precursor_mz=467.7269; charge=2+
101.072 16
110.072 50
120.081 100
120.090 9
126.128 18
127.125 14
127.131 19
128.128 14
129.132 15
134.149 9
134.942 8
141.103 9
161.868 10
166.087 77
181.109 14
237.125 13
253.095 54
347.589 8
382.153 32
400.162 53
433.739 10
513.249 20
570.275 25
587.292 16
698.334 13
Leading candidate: HDFLGQAF [99%]
Precursor mass error: +5.1 ppm
Intensity explained: 72%
From protein: Copine-5 (Cpne5, Q8JZW4)
Observed mass: 933.439 Da
Fragment ions:
101.072  immonium Q
110.072  immonium H
120.081  immonium F
166.087  y1
237.125  y2
253.095  b2
382.153  b3-H2O
400.162  b3
513.249  b4
570.275  b5
698.334  b6

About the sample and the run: The biological material was derived from Mus musculus. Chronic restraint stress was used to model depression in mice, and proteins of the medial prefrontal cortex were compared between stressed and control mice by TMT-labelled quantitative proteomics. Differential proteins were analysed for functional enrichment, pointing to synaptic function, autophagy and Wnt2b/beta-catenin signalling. Sample details: material: medial prefrontal cortex. Enzyme used for proteolysis: trypsin. Source instrument: Orbitrap Fusion Lumos.